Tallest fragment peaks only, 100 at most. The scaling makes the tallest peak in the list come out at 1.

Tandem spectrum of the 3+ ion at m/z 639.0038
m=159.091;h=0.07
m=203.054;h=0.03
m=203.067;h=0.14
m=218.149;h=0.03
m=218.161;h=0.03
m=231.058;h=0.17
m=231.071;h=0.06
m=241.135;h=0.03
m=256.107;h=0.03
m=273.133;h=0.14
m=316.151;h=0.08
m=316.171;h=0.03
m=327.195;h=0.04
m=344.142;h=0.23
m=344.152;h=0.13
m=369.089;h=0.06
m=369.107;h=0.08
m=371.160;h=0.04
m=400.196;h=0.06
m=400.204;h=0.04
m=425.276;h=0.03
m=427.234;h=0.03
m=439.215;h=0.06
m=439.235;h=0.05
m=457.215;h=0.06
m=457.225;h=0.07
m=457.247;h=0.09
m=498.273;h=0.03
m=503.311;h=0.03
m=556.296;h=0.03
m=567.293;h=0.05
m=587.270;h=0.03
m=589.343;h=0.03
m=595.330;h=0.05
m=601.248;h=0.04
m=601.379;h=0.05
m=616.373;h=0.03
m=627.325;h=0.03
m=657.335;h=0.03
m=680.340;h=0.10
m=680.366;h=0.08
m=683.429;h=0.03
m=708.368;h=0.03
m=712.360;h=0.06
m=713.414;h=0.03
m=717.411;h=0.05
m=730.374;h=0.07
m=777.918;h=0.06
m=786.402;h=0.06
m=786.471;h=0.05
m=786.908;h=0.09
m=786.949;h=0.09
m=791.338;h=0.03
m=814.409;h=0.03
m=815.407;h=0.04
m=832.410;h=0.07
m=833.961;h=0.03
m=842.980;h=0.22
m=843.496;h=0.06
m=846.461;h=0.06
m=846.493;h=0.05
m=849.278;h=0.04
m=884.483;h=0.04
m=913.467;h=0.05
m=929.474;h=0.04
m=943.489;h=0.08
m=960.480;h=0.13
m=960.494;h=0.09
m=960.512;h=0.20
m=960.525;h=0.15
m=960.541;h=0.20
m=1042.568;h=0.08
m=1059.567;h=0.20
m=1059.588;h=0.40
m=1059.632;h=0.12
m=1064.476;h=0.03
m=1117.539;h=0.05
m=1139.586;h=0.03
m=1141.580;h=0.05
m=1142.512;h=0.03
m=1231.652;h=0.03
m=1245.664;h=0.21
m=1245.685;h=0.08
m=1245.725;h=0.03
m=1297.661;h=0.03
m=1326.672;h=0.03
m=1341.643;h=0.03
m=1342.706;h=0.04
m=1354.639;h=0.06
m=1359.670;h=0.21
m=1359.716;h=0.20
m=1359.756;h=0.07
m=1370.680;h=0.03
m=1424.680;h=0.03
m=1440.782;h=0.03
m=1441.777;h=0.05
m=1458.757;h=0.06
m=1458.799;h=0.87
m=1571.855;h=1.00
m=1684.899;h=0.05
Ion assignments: 159.091 [imm(W)]; 203.067 [a2+]; 218.149 [y2+]; 231.058 [b2+]; 316.151 [a3+]; 344.142 [b3+]; 400.196 [internal VNW]; 439.215 [b4-H2O+]; 457.225 [b4+]; 503.311 [y4+]; 556.296 [b5+]; 616.373 [y5+]; 680.366 [y11++]; 717.411 [y6+]; 777.918 [y13-NH3++]; 786.402 [y13++]; 786.908 [y13++ iso1]; 833.961 [y14-H2O++]; 842.980 [y14++]; 843.496 [y14++ iso1]; 846.461 [y7+]; 943.489 [y8-NH3+]; 960.512 [y8+]; 1042.568 [y9-NH3+]; 1059.588 [y9+]; 1245.664 [y10+]; 1341.643 [y11-H2O+]; 1342.706 [y11-NH3+]; 1359.716 [y11+]; 1440.782 [y12-H2O+]; 1441.777 [y12-NH3+]; 1458.757 [y12+]; 1571.855 [y13+]; 1684.899 [y14+]
Proposed peptides:
1) DDIIVNWVNETLREAK (99%)
Modifications: none
Molecular formula: C84H135N23O28
Theoretical neutral mass: 1913.9847 Da
Precursor mass error: +2.5 ppm
Share of listed intensity explained: 47%
Cleavages seen: 12 of 15
Organism: Homo sapiens

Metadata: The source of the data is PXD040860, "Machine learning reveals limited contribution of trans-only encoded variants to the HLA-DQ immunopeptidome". The specimen is from Homo sapiens. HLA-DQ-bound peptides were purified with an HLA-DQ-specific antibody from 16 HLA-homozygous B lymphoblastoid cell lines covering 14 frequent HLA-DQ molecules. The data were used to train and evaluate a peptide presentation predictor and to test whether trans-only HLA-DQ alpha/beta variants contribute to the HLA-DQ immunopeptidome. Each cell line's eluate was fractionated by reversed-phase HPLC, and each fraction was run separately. The sample: run type: fraction series; strain: IHW09013; material: HLA-homozygous B lymphoblastoid cells; medium: RPMI with 15% fetal bovine serum and sodium pyruvate; extract: HLA-DQ-bound peptides (SPVL3 antibody affinity eluate); fraction: RP-HPLC fraction 27. The peptides went into the measurement without being digested by a protease. Mass spectrometer used: TripleTOF 5600.